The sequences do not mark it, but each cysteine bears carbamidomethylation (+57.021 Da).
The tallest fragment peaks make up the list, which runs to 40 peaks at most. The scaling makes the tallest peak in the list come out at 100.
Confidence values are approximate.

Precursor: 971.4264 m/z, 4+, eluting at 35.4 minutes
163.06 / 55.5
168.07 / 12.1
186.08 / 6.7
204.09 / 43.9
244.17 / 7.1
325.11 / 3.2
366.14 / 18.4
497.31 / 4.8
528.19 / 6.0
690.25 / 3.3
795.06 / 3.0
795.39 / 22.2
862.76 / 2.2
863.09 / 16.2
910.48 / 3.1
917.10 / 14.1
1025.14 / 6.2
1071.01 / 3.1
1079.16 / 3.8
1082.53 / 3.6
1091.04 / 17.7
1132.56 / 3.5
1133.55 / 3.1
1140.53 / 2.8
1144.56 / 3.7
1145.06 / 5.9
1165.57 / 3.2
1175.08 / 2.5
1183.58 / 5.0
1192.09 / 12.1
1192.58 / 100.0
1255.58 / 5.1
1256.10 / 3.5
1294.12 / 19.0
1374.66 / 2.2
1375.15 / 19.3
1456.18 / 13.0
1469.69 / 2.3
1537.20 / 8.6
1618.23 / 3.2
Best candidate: not identified
Neutral mass: 3881.676 Da

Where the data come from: The sample was obtained from Arabidopsis thaliana. The sample: material: seedlings, MIK2-HA gel band; genotype: 35S::MIK2-HA overexpression; time: 2 weeks; medium: 1/2 MS plates; extract: anti-HA immunoprecipitation, in-gel trypsin digest. Digested with trypsin. Precursors were fragmented using HCD; instrument: Orbitrap Fusion Lumos.